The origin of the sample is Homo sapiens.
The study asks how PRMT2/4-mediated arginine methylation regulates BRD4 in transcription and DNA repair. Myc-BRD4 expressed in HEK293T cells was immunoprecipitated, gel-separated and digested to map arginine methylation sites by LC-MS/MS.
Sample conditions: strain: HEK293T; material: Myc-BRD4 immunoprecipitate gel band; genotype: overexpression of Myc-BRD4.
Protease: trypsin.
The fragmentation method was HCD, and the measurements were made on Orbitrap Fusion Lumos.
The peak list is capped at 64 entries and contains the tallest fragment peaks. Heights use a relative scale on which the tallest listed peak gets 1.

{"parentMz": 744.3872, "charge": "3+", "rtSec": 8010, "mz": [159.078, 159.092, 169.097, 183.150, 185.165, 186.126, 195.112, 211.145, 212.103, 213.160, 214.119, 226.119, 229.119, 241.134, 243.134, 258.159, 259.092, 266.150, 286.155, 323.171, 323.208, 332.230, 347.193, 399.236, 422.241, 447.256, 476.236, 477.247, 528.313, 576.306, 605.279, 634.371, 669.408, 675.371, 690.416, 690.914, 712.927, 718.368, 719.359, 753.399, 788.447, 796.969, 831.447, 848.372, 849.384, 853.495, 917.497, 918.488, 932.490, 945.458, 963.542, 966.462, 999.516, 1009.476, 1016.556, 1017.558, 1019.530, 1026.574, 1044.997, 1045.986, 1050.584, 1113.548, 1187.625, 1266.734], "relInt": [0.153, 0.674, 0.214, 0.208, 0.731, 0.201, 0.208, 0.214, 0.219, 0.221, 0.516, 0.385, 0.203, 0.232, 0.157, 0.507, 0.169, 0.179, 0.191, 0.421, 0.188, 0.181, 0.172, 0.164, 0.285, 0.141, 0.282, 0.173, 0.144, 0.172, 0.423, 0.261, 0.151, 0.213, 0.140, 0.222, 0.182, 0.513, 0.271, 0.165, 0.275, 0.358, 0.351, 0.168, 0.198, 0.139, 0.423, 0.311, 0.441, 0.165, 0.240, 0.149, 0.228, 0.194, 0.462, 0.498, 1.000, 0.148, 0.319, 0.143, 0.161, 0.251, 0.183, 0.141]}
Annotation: 347.193 -> y3+ +AEK, 476.236 -> y4+ +E, 605.279 -> y5+ +E, 718.368 -> y6+ +L, 831.447 -> y7+ +L, 932.490 -> y8+ +T, 1019.530 -> y9+ +S, 159.078 -> b2+ +AS, 528.313 -> b5+ +KLQ, 999.516 -> b9+, 1113.548 -> b10+ +N, 753.399 -> b7-H2O+
Interpretation: ASKLQNELDNVSTLLEEAEK - 99%
Elemental formula: C94H159N25O37
Calculated mass: 2230.1329 Da
Error: +3.1 ppm
Explained intensity: 24%
Bonds covered: 11 of 19
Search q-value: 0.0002
From protein: Myosin-10 (MYH10, P35580)
Position in protein: 1282-1301
Observed mass: 2230.140 Da